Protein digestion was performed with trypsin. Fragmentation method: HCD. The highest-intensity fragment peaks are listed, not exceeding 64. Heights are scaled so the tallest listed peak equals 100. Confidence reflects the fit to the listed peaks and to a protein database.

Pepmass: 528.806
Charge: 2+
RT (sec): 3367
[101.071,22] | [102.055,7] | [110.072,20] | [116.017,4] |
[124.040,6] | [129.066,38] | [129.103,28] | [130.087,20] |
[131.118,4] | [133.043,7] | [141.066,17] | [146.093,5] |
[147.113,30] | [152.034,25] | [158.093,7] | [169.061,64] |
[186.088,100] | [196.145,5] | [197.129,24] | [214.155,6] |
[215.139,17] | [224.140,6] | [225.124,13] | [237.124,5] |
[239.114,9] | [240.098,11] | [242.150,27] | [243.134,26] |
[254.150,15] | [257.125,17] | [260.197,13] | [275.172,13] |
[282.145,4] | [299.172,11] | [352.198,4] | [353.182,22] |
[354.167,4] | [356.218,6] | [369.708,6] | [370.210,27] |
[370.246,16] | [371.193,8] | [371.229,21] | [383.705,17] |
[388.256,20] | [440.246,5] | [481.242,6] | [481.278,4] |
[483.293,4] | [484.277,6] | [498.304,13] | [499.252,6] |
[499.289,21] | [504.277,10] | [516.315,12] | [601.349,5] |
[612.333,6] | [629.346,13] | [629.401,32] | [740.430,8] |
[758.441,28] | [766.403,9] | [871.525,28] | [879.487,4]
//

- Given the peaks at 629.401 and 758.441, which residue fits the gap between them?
  A residue mass of 129.043, that of glutamate (E), matches the observed gap of 129.040.

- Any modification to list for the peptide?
  Nope.

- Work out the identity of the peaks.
    147.113 y1 +K
  260.197 y2 +L
  388.256 y3 +Q
  516.315 y4 +Q
  629.401 y5 +L
  758.441 y6 +E
  871.525 y7 +L
  186.088 b2 +GQ
  299.172 b3 +L
  129.103 y1-18
  130.087 y1-17
  370.246 y3-18
  371.229 y3-17
  498.304 y4-18
  499.289 y4-17
  740.430 y6-18
  169.061 b2-17
  282.145 b3-17
  158.093 a2
  214.155 int. QL-28
  215.139 int. LE-28
  225.124 int. LE-18
  242.150 int. QL
  243.134 int. LE
  257.125 int. QQ
  353.182 int. QLE-18
  356.218 int. LEL
  370.210 int. LQQ
  371.193 int. QLE
  483.293 int. LQQL
  484.277 int. QLEL
  499.252 int. ELQQ
  101.071 imm. Q
  102.055 imm. E

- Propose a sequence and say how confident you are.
  GQLELQQLK (prob. 99%)

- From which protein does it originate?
  Breast cancer anti-estrogen resistance protein 1 (Bcar1, Q61140), residues 698 to 706.

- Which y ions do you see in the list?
  y1, y2, y3, y4, y5, y6 and y7.

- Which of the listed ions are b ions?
  b2 and b3.

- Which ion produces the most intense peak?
  m/z 186.088 is due to b2, that is, the first 2 residues (GQ), charge 1+.